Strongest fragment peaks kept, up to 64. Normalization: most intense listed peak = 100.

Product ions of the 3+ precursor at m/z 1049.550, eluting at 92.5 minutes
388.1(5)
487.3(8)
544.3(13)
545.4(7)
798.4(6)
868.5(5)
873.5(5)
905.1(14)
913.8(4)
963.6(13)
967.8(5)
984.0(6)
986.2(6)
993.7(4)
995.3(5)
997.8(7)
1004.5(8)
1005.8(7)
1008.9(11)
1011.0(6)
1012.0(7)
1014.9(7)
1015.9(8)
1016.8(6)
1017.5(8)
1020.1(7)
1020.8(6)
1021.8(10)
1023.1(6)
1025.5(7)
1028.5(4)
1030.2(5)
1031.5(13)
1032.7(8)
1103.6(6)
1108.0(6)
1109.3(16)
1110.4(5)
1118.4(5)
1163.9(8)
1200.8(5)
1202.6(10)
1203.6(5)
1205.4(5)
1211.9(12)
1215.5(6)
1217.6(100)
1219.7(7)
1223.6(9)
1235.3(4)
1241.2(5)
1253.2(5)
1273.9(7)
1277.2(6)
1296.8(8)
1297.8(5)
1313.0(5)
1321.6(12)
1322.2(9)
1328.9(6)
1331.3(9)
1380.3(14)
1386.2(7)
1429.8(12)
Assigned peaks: y3 at 388.1, y4 at 487.3, y9 at 1031.5, y10 at 1118.4, b10 at 1202.6, b22++ at 1223.6, b25++ at 1380.3, b26++ at 1429.8, b16-H2O++ at 905.1, b24-H2O++ at 1321.6, b10 iso1 at 1203.6
Candidates, best first: {"(tmt)-IDGAVISESTPIAETIMASSNETLVVNR": "fairly high, 90%"}
Modifications: a TMT 6/10/11-plex tag on the N-terminus; Calculated monoisotopic mass: 3145.6379 Da; Share of listed intensity explained: 19%; Cleavages seen: 7 of 27; Precursor neutral mass: 3145.628 Da; Order not shown by the fragments: I1-T10, P11-A18, S20-E22, T23-L24, N27-R28

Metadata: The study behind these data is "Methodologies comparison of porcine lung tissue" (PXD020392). Sample from Sus scrofa domesticus. Experimental condition: material: lung tissue; tmt mix: control and hydrogen sulfide inhalation lung samples; fraction: fraction 4. Protein digestion was performed with trypsin. The peptide ions were fragmented by CID; the mass spectrometer was Orbitrap Fusion Lumos. Fragment tolerance: 0.5 m/z.